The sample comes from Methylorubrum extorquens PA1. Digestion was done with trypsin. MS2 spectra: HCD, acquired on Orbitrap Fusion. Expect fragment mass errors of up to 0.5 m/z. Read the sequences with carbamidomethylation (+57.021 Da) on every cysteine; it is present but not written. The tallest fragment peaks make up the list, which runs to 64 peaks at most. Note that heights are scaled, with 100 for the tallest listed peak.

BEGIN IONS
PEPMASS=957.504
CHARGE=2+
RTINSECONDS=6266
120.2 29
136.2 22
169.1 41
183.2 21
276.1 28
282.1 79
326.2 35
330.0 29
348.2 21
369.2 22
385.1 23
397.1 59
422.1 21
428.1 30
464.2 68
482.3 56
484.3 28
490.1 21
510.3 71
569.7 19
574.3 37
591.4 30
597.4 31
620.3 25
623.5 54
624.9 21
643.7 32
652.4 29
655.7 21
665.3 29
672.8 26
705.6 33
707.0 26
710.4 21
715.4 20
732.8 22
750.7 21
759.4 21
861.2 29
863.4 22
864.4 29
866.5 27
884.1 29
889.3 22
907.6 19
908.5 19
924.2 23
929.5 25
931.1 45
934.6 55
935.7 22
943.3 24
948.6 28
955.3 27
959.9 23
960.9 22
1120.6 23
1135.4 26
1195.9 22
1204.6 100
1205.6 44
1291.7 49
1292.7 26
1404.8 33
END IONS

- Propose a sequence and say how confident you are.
  DLPALLSPGDALVFNDTR, 99%

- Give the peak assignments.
  276.1 [y2], 652.4 [y5], 864.4 [y7], 1204.6 [y11], 1291.7 [y12], 1404.8 [y13], 759.4 [y14(2+)], 326.2 [b3], 397.1 [b4], 510.3 [b5], 623.5 [b6], 710.4 [b7], 369.2 [a4], 482.3 [a5], 948.6 [precursor-H2O(2+)], 120.2 [immonium F], 1205.6 [y11 13C], 1292.7 [y12 13C]

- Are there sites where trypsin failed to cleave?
  None were missed.

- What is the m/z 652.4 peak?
  m/z 652.4 = y5; the last 5 residues (FNDTR), charge 1+.

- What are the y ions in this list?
  y2, y5, y7, y11, y12, y13 and y14.

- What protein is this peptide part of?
  S-adenosylmethionine:tRNA ribosyltransferase-isomerase (queA, A9VX03), residues 44 to 61.